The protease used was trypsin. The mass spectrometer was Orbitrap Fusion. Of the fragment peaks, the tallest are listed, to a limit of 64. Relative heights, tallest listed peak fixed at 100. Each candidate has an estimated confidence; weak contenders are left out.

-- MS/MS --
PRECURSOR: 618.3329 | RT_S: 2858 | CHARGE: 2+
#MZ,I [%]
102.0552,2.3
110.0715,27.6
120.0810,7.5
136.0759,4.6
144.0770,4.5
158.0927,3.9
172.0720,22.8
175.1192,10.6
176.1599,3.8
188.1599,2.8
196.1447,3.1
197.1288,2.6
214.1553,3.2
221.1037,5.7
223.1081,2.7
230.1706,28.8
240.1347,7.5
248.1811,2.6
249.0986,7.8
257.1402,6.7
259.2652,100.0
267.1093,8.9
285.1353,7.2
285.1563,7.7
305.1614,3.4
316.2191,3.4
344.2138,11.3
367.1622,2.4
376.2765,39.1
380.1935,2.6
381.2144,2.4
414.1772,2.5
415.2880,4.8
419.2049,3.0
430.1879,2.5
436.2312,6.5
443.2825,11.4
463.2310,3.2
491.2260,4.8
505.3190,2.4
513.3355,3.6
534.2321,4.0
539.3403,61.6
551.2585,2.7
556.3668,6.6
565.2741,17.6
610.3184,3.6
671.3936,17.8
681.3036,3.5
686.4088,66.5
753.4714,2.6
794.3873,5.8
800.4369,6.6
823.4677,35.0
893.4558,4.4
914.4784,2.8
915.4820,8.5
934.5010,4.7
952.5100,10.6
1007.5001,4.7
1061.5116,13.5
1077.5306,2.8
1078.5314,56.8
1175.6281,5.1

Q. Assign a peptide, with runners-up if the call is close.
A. [+229.1629]-NVLDENFR (prob. 99%)

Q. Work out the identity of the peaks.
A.
175.12  y1
436.23  y3
565.27  y4
344.21  b1
443.28  b2
556.37  b3
671.39  b4
800.44  b5
914.48  b6
158.09  y1-NH3
305.16  y2-NH3
419.20  y3-NH3
539.34  b3-NH3
316.22  a1
415.29  a2
102.06  immonium E
120.08  immonium F
230.17  tag ion

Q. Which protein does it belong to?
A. Uncharacterized membrane protein YndM (yndM, O31816), residues 142 to 149.

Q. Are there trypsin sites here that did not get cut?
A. No, none.

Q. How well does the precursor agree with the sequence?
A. That is an error of +0.3 ppm, since the calculated m/z is 618.3327.

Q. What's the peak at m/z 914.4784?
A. The ion b6 accounts for m/z 914.4784: the first 6 residues (NVLDEN), charge 1+.